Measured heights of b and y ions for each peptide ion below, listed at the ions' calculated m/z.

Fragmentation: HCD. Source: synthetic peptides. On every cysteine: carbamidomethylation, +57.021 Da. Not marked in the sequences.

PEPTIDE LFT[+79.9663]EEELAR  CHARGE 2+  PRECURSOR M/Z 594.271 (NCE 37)
- 175.119: 42 [y1]
- 246.156: 21 [y2]
- 261.160: 20 [b2]
- 359.240: 38 [y3]
- 442.174: 5 [b3]
- 488.283: 57 [y4]
- 617.325: 100 [y5]
- 746.368: 80 [y6]
- 927.382: 2 [y7]

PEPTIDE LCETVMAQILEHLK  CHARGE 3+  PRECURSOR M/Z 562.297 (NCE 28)
- 147.113: 20 [y1]
- 260.197: 6 [y2]
- 274.122: 31 [b2]
- 376.737: 6 [y6²⁺]
- 397.256: 14 [y3]
- 476.285: 6 [y8²⁺]
- 526.298: 23 [y4]
- 541.805: 9 [y9²⁺]
- 591.339: 6 [y10²⁺]
- 603.281: 20 [b5]
- 639.382: 54 [y5]
- 641.863: 26 [y11²⁺]
- 706.384: 100 [y12²⁺]
- 734.321: 17 [b6]
- 752.466: 46 [y6]
- 786.400: 86 [y13²⁺]
- 880.525: 23 [y7]
- 933.417: 11 [b8]
- 951.562: 26 [y8]
- 1082.603: 17 [y9]

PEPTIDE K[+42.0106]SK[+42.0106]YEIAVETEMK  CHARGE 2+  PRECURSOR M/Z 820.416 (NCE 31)
- 147.113: 17 [y1]
- 258.145: 53 [b2]
- 278.153: 13 [y2]
- 407.196: 14 [y3]
- 428.250: 84 [b3]
- 452.742: 13 [b7²⁺]
- 508.244: 43 [y4]
- 637.286: 51 [y5]
- 736.355: 58 [y6]
- 807.392: 98 [y7]
- 920.476: 68 [y8]
- 1049.518: 100 [y9]
- 1212.582: 97 [y10]
- 1382.687: 38 [y11]
- 1469.719: 42 [y12]